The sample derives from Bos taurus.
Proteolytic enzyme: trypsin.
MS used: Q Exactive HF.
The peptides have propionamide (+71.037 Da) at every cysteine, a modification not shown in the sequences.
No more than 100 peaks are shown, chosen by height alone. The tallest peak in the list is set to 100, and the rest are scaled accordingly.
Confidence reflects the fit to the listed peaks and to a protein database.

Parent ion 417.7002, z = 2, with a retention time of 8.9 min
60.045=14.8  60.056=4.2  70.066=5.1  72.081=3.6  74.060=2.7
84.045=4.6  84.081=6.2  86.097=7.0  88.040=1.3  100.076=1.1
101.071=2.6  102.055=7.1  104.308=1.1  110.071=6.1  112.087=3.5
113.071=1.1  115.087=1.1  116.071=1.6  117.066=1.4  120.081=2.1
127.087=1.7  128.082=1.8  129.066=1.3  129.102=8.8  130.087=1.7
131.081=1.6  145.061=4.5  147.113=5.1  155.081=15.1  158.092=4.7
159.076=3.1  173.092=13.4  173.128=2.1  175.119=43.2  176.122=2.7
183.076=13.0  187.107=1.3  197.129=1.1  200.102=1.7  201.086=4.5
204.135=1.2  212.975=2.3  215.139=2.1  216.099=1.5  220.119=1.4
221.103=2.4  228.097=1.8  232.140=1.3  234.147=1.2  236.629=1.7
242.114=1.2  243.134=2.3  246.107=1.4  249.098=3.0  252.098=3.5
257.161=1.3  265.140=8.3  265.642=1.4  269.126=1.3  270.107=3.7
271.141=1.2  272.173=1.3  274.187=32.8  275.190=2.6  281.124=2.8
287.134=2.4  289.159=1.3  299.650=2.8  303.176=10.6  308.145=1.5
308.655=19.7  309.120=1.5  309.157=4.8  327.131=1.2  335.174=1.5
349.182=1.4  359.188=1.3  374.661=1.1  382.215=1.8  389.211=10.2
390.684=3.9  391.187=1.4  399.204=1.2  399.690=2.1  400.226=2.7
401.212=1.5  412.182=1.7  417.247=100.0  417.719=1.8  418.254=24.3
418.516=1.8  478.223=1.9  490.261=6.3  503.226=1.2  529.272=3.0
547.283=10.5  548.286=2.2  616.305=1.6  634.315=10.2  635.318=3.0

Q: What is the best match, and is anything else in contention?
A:
#1 EASGTDVR - 0.99

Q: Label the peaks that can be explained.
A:
60.045,immonium S
72.081,immonium V
74.060,immonium T
84.045,immonium E-H2O
88.040,immonium D
102.055,a1
112.087,immonium R-NH3
117.066,internal SG-CO
131.081,internal AS-CO
145.061,internal SG
158.092,y1-NH3
159.076,internal AS
173.092,a2
175.119,y1
176.122,y1 13C
183.076,b2-H2O
201.086,b2
216.099,internal ASG
228.097,internal SGT-H2O
236.629,y4-H2O++
246.107,internal SGT
257.161,y2-NH3
265.140,y5-H2O++
265.642,y5-H2O++ 13C
270.107,b3-H2O
274.187,y2
275.190,y2 13C
308.655,y6-H2O++
309.157,y6-H2O++ 13C
327.131,b4-H2O
389.211,y3
490.261,y4
529.272,y5-H2O
547.283,y5
548.286,y5 13C
616.305,y6-H2O
634.315,y6
635.318,y6 13C

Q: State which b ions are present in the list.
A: b2.

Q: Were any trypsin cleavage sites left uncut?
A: None were missed.